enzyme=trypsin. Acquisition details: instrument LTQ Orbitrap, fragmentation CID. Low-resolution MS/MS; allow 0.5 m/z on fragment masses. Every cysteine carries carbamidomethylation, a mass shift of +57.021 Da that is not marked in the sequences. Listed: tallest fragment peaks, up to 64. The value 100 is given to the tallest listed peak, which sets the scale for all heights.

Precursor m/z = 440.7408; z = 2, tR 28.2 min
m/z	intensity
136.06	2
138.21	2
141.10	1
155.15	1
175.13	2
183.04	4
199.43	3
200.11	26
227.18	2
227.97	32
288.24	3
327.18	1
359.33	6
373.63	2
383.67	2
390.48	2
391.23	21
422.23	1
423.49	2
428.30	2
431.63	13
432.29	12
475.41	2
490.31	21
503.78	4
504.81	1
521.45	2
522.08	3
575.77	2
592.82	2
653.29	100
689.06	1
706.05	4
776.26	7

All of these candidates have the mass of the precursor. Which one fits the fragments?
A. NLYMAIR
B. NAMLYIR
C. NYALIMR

(A)
The matched b and y ions number 12 for A, 5 for B and 4 for C.

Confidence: confident, 99%
Fragment matches:
y5: 653.29
b2: 227.97
a2: 200.11
b3: 391.23
y4: 490.31
precursor-H2O^2: 431.63
y3: 359.33
y2: 288.24
b4: 522.08
y6^2: 383.67